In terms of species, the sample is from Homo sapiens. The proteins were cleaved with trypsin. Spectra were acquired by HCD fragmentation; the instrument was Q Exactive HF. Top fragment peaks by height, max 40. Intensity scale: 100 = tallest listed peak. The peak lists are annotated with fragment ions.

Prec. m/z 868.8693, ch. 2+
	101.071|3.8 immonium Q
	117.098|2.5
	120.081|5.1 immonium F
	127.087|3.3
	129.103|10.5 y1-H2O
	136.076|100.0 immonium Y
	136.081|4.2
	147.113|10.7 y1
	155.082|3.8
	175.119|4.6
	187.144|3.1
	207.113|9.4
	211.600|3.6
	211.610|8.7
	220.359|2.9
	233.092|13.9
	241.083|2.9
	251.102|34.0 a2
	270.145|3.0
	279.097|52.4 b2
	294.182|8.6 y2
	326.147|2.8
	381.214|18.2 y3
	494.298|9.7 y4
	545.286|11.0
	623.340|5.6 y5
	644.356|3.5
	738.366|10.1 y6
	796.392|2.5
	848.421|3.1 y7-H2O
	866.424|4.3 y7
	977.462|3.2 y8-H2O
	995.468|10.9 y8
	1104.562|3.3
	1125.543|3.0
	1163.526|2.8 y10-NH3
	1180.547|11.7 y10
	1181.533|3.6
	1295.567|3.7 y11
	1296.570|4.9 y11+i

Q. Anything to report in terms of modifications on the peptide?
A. No modification to report.

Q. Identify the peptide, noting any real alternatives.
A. YDYDGQEQDELSFK
Certainty: 0.99
Other candidates: none in contention

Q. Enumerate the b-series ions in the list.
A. b2.

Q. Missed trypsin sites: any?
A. No missed cleavages.